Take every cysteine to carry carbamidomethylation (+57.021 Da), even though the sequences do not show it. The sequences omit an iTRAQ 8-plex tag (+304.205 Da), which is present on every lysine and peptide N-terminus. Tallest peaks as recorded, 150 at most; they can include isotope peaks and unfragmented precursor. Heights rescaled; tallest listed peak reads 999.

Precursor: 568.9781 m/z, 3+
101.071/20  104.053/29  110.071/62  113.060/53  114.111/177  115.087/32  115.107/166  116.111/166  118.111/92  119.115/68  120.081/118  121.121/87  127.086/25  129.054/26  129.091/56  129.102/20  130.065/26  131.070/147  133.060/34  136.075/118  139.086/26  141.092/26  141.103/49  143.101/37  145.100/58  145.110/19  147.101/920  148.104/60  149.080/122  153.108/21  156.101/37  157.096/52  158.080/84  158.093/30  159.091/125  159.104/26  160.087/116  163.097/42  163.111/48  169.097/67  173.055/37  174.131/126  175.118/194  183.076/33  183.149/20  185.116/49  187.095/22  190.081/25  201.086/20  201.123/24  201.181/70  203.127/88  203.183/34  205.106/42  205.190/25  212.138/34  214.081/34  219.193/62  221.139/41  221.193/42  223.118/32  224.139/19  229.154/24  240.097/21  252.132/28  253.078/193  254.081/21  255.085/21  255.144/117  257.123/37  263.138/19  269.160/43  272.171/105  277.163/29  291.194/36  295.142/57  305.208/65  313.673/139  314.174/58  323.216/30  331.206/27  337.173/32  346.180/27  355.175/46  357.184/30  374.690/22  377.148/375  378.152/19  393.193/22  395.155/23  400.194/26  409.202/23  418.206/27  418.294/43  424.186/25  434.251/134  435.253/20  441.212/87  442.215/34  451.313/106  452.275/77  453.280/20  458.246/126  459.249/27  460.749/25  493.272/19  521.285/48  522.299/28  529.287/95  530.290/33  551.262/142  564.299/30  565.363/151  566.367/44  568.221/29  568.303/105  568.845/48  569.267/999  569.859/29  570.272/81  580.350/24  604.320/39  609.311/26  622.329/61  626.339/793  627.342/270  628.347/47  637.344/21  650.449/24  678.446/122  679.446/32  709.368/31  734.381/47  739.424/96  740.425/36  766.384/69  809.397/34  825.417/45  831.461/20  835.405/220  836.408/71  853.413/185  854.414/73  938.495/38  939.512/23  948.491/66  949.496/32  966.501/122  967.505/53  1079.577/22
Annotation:
ion	m/z
reporter	114.111
reporter	115.107
reporter	116.111
reporter	118.111
reporter	119.115
reporter	121.121
y1-NH3	158.093
imm. W	159.091
y1	175.118
y2-NH3	255.144
y2	272.171
y5^2	313.673
y5^2 13C	314.174
internal PAW	355.175
b1	434.251
b1 13C	435.253
y3	458.246
y3 13C	459.249
b2	521.285
y4	529.287
y4 13C	530.290
b3-H2O	604.320
y5-NH3	609.311
b3	622.329
y5	626.339
y5 13C	627.342
y5 13C2	628.347
b4	709.368
y6	739.424
y6 13C	740.425
b5	766.384
a6	825.417
b6-H2O	835.405
b6-H2O 13C	836.408
b6	853.413
b6 13C	854.414
b7-H2O	948.491
b7-H2O 13C	949.496
b7	966.501
b7 13C	967.505
b8	1079.577
Match: ESTSGSLLPAWPR (secure, 99%)
Theoretical neutral mass: 1703.9149 Da
Precursor mass error: -1.4 ppm
Bonds covered: 12 of 12
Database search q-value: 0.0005
Protein match: Putative FAS-associated factor 2-like (C7M84_010877, A0A423T2Z7)
Position in protein: 83-95
Taxon: Penaeus vannamei
Neutral mass: 1703.912 Da

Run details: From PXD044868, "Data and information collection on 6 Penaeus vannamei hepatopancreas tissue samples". The origin of the sample is Penaeus vannamei. Sample conditions: material: hepatopancreas; treatment: white spot syndrome virus infection; time: 12 h post infection. Digestion enzyme: trypsin. The experiment used Q Exactive HF as its mass spectrometer.